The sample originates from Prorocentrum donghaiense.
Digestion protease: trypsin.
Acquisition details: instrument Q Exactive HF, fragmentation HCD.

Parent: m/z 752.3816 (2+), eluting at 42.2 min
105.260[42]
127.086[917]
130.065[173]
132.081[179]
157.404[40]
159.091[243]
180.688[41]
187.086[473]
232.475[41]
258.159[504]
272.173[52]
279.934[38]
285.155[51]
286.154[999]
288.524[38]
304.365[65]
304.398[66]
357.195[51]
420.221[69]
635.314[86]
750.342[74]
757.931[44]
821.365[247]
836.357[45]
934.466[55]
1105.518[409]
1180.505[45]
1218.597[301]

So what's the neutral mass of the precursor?
1502.749 Da. Working: subtract the proton mass 1.00728 from the m/z, then multiply by 2.

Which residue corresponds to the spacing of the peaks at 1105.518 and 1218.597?
Observed difference: 113.079. Matching residue: leucine or isoleucine (L/I). Residue mass: 113.084.

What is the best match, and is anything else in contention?
VWIGNLADNTSWK, probability 0.99

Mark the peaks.
159.091 → W immonium
258.159 → a2
285.155 → int. IGN
286.154 → b2
420.221 → y3
635.314 → y5
750.342 → y6
821.365 → y7
934.466 → y8
1105.518 → y10
1218.597 → y11

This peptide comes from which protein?
RRM domain-containing protein (PCOR1329_LOCUS55386, A0ABN9V7G0, Prorocentrum cordatum), residues 248 to 260; number of other genes with the same peptide: 1.